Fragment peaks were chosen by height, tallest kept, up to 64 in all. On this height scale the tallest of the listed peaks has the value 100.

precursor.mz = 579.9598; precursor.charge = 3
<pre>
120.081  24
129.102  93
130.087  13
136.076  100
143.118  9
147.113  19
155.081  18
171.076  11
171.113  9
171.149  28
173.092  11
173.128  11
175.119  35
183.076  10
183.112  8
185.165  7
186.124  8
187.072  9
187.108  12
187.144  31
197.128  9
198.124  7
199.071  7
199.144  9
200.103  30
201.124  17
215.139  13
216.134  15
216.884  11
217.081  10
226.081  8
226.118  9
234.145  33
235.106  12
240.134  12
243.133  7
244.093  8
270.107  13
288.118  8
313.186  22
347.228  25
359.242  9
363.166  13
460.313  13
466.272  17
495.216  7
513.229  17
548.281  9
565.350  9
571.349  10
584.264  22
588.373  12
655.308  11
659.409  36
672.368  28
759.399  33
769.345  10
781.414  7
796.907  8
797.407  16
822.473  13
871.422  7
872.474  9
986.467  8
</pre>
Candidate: EASKDAANEYAQILSK
Confidence in the match: 99%
Other candidates: none close
Modifications: none
Formula: C74H120N20O28
Calculated mass: 1736.8581 Da
Error: -0.3 ppm
Cleavages seen: 8 of 15
Specificity: one end was not made by the enzyme
Order taken from the database: E1-S3, K4-E9
Annotated peaks:
mz,ion
147.113,y1
234.145,y2
347.228,y3
460.313,y4
588.373,y5
659.409,y6
822.473,y7
288.118,b3
129.102,y1-H2O
130.087,y1-NH3
216.134,y2-H2O
571.349,y5-NH3
183.076,b2-H2O
270.107,b3-H2O
513.229,b5-H2O
584.264,b6-H2O
655.308,b7-H2O
769.345,b8-H2O
173.092,a2
313.186,internal AQI
363.166,internal YAQ
136.076,Imm-Y

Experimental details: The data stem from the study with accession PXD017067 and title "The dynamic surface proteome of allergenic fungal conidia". Live conidia washed in ammonium bicarbonate, shaved with trypsin for 5 min, filtered and dried; secreted proteins purified by C4 SPE and digested. Nano-RSLC C18 reversed-phase, Q Exactive Plus/HF, positive mode, Top10 DDA with HCD. Sample details: organism: Alternaria alternata; material: resting conidia. The proteins were cleaved with trypsin.